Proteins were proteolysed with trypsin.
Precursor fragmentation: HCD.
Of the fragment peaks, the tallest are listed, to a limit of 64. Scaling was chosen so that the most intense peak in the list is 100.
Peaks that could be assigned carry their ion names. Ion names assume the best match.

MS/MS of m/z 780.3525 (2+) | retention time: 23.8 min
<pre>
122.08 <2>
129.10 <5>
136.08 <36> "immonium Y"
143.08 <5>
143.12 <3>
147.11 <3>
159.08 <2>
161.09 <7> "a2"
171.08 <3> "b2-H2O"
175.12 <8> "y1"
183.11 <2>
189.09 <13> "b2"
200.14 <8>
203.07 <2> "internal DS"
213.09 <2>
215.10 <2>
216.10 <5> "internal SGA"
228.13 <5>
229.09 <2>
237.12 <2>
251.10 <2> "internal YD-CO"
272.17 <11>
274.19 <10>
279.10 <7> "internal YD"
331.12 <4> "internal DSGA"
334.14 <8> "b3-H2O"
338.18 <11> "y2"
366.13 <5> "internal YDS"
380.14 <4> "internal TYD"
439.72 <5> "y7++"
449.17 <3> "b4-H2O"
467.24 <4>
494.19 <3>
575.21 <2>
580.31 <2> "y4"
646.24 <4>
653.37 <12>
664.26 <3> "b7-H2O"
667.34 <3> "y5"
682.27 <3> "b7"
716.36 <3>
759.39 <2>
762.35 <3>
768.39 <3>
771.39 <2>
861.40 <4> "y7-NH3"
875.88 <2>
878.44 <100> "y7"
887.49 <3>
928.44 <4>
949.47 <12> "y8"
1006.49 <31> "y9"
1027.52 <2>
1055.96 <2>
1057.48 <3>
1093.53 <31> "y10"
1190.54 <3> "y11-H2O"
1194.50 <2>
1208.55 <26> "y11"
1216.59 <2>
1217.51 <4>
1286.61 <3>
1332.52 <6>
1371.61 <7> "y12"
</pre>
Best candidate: STYDSGAPNSLEYR (almost certain)
Mods: none
Elemental formula: C66H98N18O26
Calculated monoisotopic mass: 1558.6900 Da
Precursor mass error: +0.3 ppm
Share of listed intensity explained: 72%
Cleavages seen: 10 of 13
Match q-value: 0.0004
Precursor neutral mass: 1558.690 Da
Residues the ladder does not order: S1-T2, P8-N9, L11-E12